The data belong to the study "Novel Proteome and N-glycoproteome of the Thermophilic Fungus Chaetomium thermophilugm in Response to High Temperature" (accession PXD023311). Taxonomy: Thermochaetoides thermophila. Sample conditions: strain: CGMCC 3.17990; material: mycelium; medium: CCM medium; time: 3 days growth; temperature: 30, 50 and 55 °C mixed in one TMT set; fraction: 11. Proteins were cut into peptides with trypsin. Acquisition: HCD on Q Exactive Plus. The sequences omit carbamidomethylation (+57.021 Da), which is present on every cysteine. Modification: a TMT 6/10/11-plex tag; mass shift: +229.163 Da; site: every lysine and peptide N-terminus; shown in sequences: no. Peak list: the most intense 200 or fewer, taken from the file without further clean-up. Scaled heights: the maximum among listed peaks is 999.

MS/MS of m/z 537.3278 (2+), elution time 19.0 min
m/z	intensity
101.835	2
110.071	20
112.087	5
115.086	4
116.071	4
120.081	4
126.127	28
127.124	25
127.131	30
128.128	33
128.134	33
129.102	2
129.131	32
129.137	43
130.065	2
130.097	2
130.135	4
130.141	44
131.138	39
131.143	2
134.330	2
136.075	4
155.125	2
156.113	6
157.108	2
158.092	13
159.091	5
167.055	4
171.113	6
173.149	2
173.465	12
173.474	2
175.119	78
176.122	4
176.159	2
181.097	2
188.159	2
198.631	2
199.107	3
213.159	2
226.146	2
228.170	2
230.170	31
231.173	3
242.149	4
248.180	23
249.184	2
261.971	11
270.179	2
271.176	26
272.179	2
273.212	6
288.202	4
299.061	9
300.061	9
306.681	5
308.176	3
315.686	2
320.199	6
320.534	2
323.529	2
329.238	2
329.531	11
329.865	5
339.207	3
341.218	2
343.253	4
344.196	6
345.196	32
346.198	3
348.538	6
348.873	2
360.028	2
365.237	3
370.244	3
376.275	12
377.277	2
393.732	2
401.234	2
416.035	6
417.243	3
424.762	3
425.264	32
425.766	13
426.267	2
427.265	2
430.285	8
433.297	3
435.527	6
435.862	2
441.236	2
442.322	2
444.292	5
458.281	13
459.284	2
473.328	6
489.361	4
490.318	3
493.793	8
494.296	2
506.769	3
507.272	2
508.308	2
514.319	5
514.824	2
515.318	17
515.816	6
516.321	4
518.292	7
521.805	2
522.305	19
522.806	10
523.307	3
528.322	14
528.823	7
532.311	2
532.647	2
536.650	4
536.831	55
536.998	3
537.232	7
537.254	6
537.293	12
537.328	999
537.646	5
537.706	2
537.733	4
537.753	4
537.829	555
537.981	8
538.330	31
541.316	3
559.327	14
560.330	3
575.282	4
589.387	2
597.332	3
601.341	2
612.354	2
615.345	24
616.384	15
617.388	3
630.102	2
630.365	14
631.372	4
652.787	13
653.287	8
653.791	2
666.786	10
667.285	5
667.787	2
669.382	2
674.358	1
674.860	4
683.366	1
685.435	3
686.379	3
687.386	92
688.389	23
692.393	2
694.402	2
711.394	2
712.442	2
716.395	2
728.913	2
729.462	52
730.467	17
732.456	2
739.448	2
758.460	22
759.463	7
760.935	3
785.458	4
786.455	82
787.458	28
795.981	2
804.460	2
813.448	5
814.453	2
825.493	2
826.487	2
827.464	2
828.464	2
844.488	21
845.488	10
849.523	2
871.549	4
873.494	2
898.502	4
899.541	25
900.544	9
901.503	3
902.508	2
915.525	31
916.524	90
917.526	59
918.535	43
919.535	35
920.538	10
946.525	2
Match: DITAGVLR, 99%
Chemical formula: C44[13C]4H85N12[15N]O14 | Cleavages seen: 7 of 7 | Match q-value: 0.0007
Assigned peaks: 112.087 is immonium R-NH3; 126.127 is tag reporter; 127.124 is tag reporter; 127.131 is tag reporter; 128.128 is tag reporter; 128.134 is tag reporter; 129.131 is tag reporter; 129.137 is tag reporter; 130.135 is tag reporter; 130.141 is tag reporter; 131.138 is tag reporter; 131.143 is tag reporter; 157.108 is y1-H2O; 158.092 is y1-NH3; 175.119 is y1; 176.122 is y1 isotope; 213.159 is internal VL; 230.170 is cleaved tag; 231.173 is cleaved tag isotope; 270.179 is internal GVL; 271.176 is y2-NH3; 272.179 is y2-NH3 isotope; 288.202 is y2; 341.218 is internal AGVL; 345.196 is b1; 346.198 is b1 isotope; 365.237 is y7++; 370.244 is y3-NH3; 427.265 is y4-NH3; 430.285 is a2; 444.292 is y4; 458.281 is b2; 459.284 is b2 isotope; 528.322 is p-H2O++; 528.823 is p-H2O++ isotope; 537.328 is p++; 541.316 is b3-H2O; 559.327 is b3; 560.330 is b3 isotope; 612.354 is b4-H2O; 630.365 is b4; 631.372 is b4 isotope; 669.382 is b5-H2O; 687.386 is b5; 688.389 is b5 isotope; 729.462 is y7; 730.467 is y7 isotope; 758.460 is a6; 759.463 is a6 isotope; 786.455 is b6; 787.458 is b6 isotope; 871.549 is a7; 899.541 is b7; 900.544 is b7 isotope